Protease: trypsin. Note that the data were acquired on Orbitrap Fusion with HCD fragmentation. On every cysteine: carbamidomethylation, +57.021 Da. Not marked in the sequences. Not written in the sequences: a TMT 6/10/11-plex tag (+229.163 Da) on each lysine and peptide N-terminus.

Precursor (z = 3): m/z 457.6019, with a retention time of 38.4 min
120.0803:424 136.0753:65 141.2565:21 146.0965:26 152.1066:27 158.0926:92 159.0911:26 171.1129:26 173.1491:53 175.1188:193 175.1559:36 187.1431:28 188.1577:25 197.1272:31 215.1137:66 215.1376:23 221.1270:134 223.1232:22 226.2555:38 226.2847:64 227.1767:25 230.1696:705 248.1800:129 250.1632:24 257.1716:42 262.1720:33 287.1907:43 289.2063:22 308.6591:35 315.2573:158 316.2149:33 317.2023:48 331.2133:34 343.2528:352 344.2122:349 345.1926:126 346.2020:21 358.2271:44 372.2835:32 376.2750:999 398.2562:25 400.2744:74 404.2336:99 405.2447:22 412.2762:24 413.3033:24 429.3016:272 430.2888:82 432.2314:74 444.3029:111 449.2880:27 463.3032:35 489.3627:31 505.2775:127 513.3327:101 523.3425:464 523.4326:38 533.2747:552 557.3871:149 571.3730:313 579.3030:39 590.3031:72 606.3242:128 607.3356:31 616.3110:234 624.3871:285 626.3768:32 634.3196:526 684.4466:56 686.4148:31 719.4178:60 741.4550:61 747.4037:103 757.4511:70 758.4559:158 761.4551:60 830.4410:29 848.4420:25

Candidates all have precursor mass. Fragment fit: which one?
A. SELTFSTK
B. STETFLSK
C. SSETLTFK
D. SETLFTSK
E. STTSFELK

Option: C; peptide: SSETLTFK.

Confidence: 99%
Peak identities:
376.2750 → y1
230.1696 → tag ion
533.2747 → b3
634.3196 → b4
523.3425 → y2
120.0803 → Imm-F
624.3871 → y3
616.3110 → b4-18
606.3242 → a4
505.2775 → a3
747.4037 → b5
404.2336 → b2
317.2023 → b1
262.1720 → y2^2
197.1272 → internal TL-18
830.4410 → b6-18
187.1431 → internal TL-28
848.4420 → b6
215.1376 → internal TL
289.2063 → a1